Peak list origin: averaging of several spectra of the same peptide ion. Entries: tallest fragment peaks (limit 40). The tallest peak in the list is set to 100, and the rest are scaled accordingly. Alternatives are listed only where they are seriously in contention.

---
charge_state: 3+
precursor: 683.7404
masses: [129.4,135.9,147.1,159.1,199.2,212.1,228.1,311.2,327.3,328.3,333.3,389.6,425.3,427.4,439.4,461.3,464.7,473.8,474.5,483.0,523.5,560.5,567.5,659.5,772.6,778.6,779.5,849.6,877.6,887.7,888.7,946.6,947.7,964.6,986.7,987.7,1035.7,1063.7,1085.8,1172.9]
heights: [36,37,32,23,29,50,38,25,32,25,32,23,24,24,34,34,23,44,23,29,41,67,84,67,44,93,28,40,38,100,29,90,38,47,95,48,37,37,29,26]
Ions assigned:
ion	m/z
y1+	147.1
y3+	333.3
y4+	461.3
y5+	560.5
y6+	659.5
y7+	772.6
y8+	887.7
y9+	986.7
y10+	1085.8
y11+	1172.9
b2++	135.9
b5+	567.5
b7+	778.6
b7++	389.6
b8+	877.6
b8++	439.4
b9+	964.6
b9++	483.0
b10+	1063.7
b10-H2O++	523.5
b7+ 13C	779.5
y8+ 13C	888.7
y9+ 13C	987.7
Interpretation: LRVPTPNVSVVDLVVQVSK
Est. probability: 99%
Other contenders: -
Elemental formula: C92H161N25O27
Calculated monoisotopic mass: 2048.1994 Da
Share of listed intensity explained: 64%
Bonds covered: 13 of 18
Protein match: Glyceraldehyde-3-phosphate dehydrogenase A, chloroplastic (GAPA, P09315)
Residues whose order the peaks leave open: L1-R2, V3-T5, P6-N7, V17-S18

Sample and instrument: Organism: Zea mays. Ions fragmented via HCD. MS2 resolution: low (0.5 m/z tolerance).